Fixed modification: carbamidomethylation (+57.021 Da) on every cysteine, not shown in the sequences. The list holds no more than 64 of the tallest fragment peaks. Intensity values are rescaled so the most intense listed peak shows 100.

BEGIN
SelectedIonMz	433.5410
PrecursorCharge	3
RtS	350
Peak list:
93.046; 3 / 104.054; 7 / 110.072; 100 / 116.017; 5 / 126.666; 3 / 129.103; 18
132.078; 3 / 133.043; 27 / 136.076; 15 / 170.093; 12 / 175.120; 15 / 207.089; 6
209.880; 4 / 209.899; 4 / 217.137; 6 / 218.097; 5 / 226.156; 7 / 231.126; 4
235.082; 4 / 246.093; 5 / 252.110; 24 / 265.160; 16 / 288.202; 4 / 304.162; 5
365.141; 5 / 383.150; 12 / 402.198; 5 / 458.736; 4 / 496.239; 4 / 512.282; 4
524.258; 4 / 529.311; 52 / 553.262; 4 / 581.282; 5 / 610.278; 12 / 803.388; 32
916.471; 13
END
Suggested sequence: HNMLGGCPKER [0.99]
Mods: only the fixed ones
Molecular formula: C52H87N19O16S2
Calculated monoisotopic mass: 1297.6020 Da
Error: -0.6 ppm
Share of listed intensity explained: 81%
Backbone bonds with an ion: 9 of 10
Protein: Glutathione S-transferase class-mu 26 kDa isozyme (P08515)
Residues: 79-89
Species: Schistosoma japonicum
Precursor neutral mass: 1297.601 Da
Residues whose order the peaks leave open: P8-K9
Labelled peaks: {"110.072": "H immonium", "529.311": "y4", "803.388": "y7", "133.043": "C(cam) immonium", "252.110": "b2", "265.160": "y4++", "175.120": "y1", "916.471": "y8", "610.278": "b6", "383.150": "b3", "226.156": "int PK", "104.054": "M immonium", "304.162": "y2", "218.097": "int NM-CO", "246.093": "int NM", "365.141": "b3-H2O", "402.198": "y7++", "581.282": "y10++", "524.258": "y9++", "235.082": "b2-NH3", "496.239": "b4", "458.736": "y8++", "512.282": "y4-NH3", "553.262": "b5"}

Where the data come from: The sample material stems from Homo sapiens. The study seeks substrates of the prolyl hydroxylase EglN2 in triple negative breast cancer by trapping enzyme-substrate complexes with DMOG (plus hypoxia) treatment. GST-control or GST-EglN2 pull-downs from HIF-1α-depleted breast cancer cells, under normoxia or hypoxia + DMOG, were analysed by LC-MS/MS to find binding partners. Digest: trypsin. Fragmentation by HCD; spectra measured on Q Exactive.